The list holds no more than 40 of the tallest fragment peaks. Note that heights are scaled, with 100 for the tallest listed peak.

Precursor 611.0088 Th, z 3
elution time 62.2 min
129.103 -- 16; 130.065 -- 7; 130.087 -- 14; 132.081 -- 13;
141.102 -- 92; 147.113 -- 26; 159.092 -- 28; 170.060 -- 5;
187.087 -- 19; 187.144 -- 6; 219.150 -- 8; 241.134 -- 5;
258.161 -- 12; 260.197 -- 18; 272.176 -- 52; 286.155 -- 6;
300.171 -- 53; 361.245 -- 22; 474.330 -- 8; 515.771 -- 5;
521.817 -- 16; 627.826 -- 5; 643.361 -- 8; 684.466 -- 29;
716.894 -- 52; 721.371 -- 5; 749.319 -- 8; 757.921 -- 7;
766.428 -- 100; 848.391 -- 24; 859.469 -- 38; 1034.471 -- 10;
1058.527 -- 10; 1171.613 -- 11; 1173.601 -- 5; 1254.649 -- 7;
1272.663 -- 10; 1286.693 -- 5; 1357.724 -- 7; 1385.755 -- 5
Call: IWVFQDSRDPLLTIK
How sure: confident, 99%
Competing matches: none close
Mods: none
Formula: C86H135N21O23
Error: +0.3 ppm
Matched intensity: 65%
Bonds covered: 10 of 14
Protein match: Uncharacterized protein (GPY51_05945, A0A6L9JHU2)
Protein positions: 91-105
Order not fixed by the main ion series: Q5-D6, S7-D9, P10-L11
Fragment annotation: 129.103 y1-H2O+; 130.087 y1-NH3+; 147.113 y1+; 159.092 immonium W; 258.161 internal WV-CO; 260.197 y2+; 272.176 a2+; 286.155 internal WV; 300.171 b2+; 361.245 y3+; 474.330 y4+; 521.817 y9++; 643.361 y11++; 684.466 y6+; 716.894 y12++; 757.921 y13-NH3++; 766.428 y13++; 859.469 y14++

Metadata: The sample is from Photorhabdus laumondii. Protein digestion was performed with trypsin. MS used: Q Exactive.